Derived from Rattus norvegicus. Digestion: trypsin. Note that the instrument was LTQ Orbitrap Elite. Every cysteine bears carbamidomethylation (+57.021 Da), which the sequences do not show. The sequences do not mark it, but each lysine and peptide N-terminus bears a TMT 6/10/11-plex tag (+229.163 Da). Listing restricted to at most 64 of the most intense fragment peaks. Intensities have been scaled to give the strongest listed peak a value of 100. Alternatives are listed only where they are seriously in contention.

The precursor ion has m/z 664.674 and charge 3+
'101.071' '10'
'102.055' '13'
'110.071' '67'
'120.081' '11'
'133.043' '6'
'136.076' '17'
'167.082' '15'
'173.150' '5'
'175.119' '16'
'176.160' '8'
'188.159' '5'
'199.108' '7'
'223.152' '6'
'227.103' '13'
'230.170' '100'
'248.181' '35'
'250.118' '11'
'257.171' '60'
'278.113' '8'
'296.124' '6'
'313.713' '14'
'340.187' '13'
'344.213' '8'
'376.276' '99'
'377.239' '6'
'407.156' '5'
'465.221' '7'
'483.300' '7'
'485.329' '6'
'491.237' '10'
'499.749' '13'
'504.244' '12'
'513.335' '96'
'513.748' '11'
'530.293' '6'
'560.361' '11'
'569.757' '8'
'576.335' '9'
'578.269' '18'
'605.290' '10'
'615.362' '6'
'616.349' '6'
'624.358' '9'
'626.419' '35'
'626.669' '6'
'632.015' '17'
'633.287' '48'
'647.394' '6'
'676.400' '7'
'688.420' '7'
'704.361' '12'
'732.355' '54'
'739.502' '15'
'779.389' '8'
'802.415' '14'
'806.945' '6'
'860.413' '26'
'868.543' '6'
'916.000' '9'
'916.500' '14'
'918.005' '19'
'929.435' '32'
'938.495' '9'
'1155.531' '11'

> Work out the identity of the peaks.
whole tag at 230.170, y(1) at 376.276, y(2) at 513.335, Imm-H at 110.071, y(2)^2+ at 257.171, b(4) at 732.355, b(3) at 633.287, y(3) at 626.419, b(6)-H3PO4 at 929.435, b(5) at 860.413, p-H3PO4^3+ at 632.015, y(4) at 739.502, y(3)^2+ at 313.713, Imm-E at 102.055, internal PE at 227.103, internal PEL at 340.187, b(2) at 504.244, a(4) at 704.361, b(8)-H3PO4 at 1155.531, a(3) at 605.290, Imm-Q at 101.071, b(1) at 344.213, y(6)^2+ at 483.300, internal PE-CO at 199.108, y(5) at 868.543, Imm-C(cam) at 133.043

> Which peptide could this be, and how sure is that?
NCEVQS[Phospho]PELLHK
Estimated probability: 99%

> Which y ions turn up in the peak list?
y1, y2, y3, y4, y5 and y6.

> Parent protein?
Anillin, actin binding protein (Anln, A0A8I6AE50), residues 299 to 310 (not unique: other genes encoding it, 2).

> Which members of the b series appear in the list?
b1, b2, b3, b4 and b5.

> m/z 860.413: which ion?
The ion at m/z 860.413 is b(5), corresponding to the first 5 residues (NCEVQ), charge 1+.